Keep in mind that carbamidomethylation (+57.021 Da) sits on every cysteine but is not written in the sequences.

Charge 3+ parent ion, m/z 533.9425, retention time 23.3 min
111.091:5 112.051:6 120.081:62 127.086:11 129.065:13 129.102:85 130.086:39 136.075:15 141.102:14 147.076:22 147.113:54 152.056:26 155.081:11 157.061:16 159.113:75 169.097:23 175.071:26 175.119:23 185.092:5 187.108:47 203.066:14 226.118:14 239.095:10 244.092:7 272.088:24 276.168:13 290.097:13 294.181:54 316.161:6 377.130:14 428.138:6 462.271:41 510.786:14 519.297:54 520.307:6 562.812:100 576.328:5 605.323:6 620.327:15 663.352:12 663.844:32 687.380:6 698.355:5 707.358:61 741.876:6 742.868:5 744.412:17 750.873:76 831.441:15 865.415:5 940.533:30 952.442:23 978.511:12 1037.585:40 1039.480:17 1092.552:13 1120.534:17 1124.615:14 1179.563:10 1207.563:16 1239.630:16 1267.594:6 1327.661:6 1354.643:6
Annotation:
120.08 imm. F
129.10 y1-H2O
130.09 y1-NH3
147.08 internal SS-CO
147.11 y1
157.06 internal SS-H2O
159.11 a2
169.10 b2-H2O
175.07 internal SS
185.09 internal SP
187.11 b2
203.07 internal SD
226.12 internal PQ
272.09 internal SSD-H2O
276.17 y2-H2O
290.10 internal SSD
294.18 y2
377.13 internal SSSD
462.27 y4
510.79 y9-NH3 2+
519.30 y9 2+
562.81 y10 2+
576.33 internal PPRPQ
620.33 y11 2+
663.84 y12 2+
687.38 y6
698.36 y13-H2O 2+
707.36 y13 2+
741.88 y14-H2O 2+
750.87 y14 2+
940.53 y8
1037.59 y9
1120.53 b11-H2O
1124.62 y10
Call: VSSSDSPPRPQPAFK
Confidence in the match: 99%
Elemental formula: C70H110N20O23; Calculated mass: 1598.8053 Da; Precursor error: +0.3 ppm; Intensity explained: 76%; Protein match: Reticulon-4 (RTN4, Q9NQC3); Location: 10-24; Neutral mass: 1598.806 Da

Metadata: Organism of origin: Homo sapiens. Conditions of this sample: material: saphenous vein tissue; clinical group: varicose vein; extract: 0.5 M NaCl extract. The experiment used HCD for fragmentation.